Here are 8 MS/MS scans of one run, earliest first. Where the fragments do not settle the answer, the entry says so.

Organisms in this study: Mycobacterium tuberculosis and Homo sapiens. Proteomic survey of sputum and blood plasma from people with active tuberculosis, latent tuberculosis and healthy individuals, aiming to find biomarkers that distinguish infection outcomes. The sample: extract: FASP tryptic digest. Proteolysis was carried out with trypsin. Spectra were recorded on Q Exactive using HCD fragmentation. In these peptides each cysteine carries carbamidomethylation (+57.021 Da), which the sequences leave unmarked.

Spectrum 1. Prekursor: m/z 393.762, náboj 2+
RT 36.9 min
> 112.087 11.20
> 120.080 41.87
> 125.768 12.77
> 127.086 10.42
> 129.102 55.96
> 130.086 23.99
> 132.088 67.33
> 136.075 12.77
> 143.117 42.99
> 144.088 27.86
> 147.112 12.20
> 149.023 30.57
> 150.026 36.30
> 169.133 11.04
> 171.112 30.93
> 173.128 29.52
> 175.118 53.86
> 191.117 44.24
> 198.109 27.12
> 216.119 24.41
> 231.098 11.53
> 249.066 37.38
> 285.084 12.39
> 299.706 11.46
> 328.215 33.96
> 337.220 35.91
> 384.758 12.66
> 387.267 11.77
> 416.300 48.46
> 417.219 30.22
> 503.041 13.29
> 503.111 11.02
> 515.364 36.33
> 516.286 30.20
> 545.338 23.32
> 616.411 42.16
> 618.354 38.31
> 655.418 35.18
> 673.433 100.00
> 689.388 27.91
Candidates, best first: {"LGTVIRK": "85%", "other": "15%"}
Interpreted peaks: 112.087 = imm. R-NH3, 129.102 = y1-H2O, 130.086 = y1-NH3, 143.117 = a2, 147.112 = y1, 171.112 = b2, 299.706 = y5-H2O++, 328.215 = y6-H2O++, 337.220 = y6++, 384.758 = precursor-H2O++, 416.300 = y3, 515.364 = y4, 616.411 = y5, 655.418 = y6-H2O, 673.433 = y6

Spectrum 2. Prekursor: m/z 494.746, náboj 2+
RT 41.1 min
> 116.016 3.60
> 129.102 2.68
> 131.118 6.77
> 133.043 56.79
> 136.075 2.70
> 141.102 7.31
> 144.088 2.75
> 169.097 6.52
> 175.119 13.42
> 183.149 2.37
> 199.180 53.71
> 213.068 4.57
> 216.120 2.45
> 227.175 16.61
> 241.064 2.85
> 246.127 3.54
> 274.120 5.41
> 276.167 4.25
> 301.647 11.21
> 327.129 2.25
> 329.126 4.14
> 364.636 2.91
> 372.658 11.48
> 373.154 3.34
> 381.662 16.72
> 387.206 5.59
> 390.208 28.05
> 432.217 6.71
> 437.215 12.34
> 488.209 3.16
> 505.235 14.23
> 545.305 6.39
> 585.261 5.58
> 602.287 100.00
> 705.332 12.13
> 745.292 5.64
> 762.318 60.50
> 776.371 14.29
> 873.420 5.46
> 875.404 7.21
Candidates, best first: {"LLCPDNTR": "99%"}
Protein's organism: Homo sapiens
Interpreted peaks: 133.043 = imm. C(cam), 175.119 = y1, 199.180 = a2, 227.175 = b2, 246.127 = internal LC-CO, 274.120 = internal LC, 276.167 = y2, 301.647 = y5++, 327.129 = internal PDN, 372.658 = y6-H2O++, 373.154 = y6-NH3++, 381.662 = y6++, 387.206 = b3, 390.208 = y3, 488.209 = y4-NH3, 505.235 = y4, 585.261 = y5-NH3, 602.287 = y5, 745.292 = y6-NH3, 762.318 = y6, 875.404 = y7

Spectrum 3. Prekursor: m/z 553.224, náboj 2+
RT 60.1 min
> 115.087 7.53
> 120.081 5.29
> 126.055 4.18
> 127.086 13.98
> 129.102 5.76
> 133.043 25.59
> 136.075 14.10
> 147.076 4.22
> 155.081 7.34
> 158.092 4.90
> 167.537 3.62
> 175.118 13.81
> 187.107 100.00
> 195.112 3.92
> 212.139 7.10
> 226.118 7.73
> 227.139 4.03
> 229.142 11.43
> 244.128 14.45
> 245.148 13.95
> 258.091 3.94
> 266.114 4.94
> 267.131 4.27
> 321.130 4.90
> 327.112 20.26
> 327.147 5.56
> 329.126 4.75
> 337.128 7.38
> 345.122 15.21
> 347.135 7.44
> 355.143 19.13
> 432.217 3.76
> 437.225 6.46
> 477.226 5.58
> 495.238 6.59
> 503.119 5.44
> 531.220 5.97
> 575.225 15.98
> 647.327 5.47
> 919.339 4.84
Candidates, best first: {"YGPPCPSCPA": "65%", "other": "35%"}
Interpreted peaks: 133.043 = imm. C(cam), 136.075 = imm. Y, 187.107 = y2, 327.112 = internal CPS-H2O, 329.126 = y3-H2O, 345.122 = internal CPS, 347.135 = y3, 355.143 = internal PPC, 531.220 = y5, 575.225 = b5, 919.339 = b8

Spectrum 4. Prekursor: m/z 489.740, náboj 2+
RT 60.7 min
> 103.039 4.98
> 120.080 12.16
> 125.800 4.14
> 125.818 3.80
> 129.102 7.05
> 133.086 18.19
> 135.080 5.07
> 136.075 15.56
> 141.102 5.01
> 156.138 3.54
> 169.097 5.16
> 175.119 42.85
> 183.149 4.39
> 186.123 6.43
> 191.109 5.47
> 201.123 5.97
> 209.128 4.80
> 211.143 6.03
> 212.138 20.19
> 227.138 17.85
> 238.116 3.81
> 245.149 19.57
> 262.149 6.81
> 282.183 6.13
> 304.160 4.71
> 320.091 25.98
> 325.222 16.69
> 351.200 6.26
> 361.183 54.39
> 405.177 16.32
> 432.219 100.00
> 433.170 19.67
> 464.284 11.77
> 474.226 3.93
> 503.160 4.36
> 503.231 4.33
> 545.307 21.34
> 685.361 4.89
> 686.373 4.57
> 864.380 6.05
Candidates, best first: none found

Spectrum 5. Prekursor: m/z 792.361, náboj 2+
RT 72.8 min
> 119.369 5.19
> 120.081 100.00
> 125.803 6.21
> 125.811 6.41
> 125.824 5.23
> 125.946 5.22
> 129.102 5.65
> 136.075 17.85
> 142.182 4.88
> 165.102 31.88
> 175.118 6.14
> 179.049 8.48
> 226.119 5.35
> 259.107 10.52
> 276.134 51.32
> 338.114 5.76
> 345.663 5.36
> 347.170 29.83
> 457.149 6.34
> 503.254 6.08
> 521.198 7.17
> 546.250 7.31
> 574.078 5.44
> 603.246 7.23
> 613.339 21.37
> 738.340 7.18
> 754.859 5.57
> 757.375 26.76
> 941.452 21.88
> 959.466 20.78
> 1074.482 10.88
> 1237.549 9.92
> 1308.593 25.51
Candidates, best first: {"FQAYDW[+15.9949]GSPVQNR": "70%", "other": "30%"}
Interpreted peaks: 120.081 = imm. F, 136.075 = imm. Y, 175.118 = y1, 259.107 = b2-NH3, 276.134 = b2, 347.170 = b3, 613.339 = y5, 941.452 = y8-H2O, 959.466 = y8, 1237.549 = y10, 1308.593 = y11

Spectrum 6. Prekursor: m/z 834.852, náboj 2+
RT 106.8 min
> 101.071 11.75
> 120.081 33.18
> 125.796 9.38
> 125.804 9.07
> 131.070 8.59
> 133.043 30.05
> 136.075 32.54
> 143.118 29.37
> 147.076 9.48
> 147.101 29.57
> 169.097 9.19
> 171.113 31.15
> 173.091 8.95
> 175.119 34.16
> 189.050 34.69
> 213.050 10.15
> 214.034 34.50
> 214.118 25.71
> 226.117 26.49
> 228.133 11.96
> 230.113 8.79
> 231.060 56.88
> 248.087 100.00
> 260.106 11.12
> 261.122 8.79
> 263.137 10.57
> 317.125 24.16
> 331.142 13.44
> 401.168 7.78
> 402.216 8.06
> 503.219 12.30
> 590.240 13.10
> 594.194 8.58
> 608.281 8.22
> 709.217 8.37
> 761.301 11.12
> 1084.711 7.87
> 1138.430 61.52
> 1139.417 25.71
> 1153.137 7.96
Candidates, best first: {"VCGLCGNFDDIAVND": "90%"}
Protein's organism: Homo sapiens
Interpreted peaks: 120.081 = imm. F, 133.043 = imm. C(cam), 231.060 = y2-NH3, 248.087 = y2, 260.106 = b2, 317.125 = b3, 331.142 = internal CGL, 401.168 = y4-NH3, 590.240 = b5, 761.301 = b7, 1138.430 = b10

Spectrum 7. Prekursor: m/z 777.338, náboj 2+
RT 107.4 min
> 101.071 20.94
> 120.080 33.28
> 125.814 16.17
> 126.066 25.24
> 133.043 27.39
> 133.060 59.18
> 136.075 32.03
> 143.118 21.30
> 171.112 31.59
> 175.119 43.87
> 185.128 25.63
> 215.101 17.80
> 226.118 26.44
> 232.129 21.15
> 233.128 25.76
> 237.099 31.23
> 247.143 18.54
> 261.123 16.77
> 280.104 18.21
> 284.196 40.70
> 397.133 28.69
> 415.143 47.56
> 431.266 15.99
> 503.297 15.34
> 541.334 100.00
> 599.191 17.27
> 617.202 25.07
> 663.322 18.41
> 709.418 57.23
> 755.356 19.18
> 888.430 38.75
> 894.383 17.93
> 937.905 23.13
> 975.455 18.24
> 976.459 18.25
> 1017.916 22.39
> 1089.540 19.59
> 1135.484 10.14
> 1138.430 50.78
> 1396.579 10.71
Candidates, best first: {"VCGLCGNFDDIAVN": "60%", "other": "40%"}
Interpreted peaks: 120.080 = imm. F, 133.043 = imm. C(cam), 133.060 = y1, 215.101 = y2-NH3, 232.129 = y2, 1138.430 = b10

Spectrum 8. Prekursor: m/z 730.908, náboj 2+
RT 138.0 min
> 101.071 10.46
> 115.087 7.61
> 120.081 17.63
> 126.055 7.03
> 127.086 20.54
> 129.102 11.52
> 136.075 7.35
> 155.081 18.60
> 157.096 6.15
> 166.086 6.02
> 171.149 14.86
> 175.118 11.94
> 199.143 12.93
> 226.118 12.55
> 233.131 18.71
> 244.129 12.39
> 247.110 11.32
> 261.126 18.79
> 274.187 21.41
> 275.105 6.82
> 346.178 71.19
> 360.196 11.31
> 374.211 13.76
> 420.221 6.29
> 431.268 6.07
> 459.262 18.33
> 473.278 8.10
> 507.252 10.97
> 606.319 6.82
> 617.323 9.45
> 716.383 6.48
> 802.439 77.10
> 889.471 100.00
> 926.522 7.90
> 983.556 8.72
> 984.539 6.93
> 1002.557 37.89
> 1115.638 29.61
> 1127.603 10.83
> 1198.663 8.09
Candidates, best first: {"M[+15.9949]LLSSN[+0.9840]IPKQRR via the M+1 peak": "15%", "M[+15.9949]LLSSNIPKQ[+0.9840]RR via the M+1 peak": "10%", "other": "75%"}
Interpreted peaks, taking the likeliest candidate: 101.071 = imm. Q, 175.118 = y1, 233.131 = a2, 261.126 = b2, 374.211 = b3